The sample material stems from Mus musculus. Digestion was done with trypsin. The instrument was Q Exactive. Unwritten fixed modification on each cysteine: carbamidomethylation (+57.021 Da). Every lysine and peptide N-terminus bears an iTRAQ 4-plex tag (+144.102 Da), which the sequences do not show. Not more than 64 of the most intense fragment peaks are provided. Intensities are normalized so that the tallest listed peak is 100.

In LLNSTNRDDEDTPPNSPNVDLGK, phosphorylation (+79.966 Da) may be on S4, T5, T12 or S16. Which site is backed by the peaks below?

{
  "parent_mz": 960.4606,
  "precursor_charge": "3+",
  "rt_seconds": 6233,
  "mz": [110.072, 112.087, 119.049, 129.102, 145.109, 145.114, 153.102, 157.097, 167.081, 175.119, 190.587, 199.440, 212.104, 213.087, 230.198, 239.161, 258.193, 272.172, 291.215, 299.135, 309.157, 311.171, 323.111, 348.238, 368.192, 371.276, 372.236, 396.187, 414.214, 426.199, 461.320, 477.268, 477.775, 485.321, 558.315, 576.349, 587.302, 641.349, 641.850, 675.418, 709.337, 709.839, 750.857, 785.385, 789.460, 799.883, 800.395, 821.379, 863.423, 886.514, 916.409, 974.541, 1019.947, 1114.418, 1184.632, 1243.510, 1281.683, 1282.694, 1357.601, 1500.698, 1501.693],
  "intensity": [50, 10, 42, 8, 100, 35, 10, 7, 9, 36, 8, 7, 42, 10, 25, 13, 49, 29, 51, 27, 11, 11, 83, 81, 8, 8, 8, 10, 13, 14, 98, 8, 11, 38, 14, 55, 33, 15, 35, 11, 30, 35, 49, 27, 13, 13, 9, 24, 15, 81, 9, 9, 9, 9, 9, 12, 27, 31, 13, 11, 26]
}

The residue carrying it is T12: LLNSTNRDDEDT(+79.97)PPNSPNVDLGK. A fit to y11++ at 641.349, y10+ at 1184.632 and y11+ at 1281.683 is obtained with T12 and not with S16. What is seen for b9++ at 587.302 and b11++ at 709.337 fits T12 and does not fit T5. When tested against b9++ at 587.302 and b11++ at 709.337, the placement at T12 holds and the placement at S4 does not.

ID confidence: almost certain
Marked peaks:
tag ion 145.109
y3+ 461.320
y7+ 886.514
y2+ 348.238
y4+ 576.349
y1+ 291.215
b12-H3PO4++ 750.857
b1+ 258.193
int(PN) 212.104
b3+ 485.321
b11++ iso1 709.839
b9++ 587.302
y11+ iso1 1282.694
b11++ 709.337
y11+ 1281.683
int(PNS) 299.135
a1+ 230.198
y11++ 641.349
int(PNVD) 426.199
y6+ 789.460
b12-H3PO4+ 1500.698
int(PPN) 309.157
y5+ 675.418
int(PNV) 311.171
imm R-NH3 112.087
int(PPNS) 396.187
y10+ 1184.632
b2+ 371.276